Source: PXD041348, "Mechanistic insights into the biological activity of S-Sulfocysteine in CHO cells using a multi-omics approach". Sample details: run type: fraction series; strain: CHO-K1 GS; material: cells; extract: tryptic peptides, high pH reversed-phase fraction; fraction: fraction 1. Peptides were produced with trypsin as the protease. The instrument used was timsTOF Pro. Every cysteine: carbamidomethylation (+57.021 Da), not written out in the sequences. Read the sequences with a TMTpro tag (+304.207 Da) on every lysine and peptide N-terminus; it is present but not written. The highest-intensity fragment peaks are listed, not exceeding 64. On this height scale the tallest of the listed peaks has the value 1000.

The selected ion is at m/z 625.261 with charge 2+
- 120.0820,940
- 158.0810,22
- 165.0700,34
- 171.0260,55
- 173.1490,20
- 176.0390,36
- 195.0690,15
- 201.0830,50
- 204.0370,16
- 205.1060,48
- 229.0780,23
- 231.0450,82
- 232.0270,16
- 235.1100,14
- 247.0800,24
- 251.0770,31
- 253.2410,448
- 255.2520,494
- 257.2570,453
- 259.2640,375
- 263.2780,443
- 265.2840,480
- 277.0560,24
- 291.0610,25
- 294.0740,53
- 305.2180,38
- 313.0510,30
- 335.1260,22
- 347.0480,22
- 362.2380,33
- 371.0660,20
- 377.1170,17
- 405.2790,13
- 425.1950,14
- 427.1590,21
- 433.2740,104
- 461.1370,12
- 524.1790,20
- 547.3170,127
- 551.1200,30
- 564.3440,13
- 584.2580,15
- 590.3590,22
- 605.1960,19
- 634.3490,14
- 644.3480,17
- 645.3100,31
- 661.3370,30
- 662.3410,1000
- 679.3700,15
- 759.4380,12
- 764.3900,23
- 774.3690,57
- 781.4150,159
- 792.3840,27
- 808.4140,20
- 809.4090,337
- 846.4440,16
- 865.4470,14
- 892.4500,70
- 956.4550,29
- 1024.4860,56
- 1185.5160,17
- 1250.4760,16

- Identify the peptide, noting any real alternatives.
  GANDFM[+15.9949]CD [0.98]

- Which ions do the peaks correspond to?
  b4 at 662.34; immonium F at 120.08; b5 at 809.41; a5 at 781.42; b3 at 547.32; b2 at 433.27; b6-CH4SO at 892.45; y2 at 294.07; b1 at 362.24; b4-NH3 at 645.31; b6 at 956.46; b5-NH3 at 792.38; y4-CH4SO at 524.18; a4 at 634.35; a2 at 405.28

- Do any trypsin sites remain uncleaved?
  None were missed.

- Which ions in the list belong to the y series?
  y2.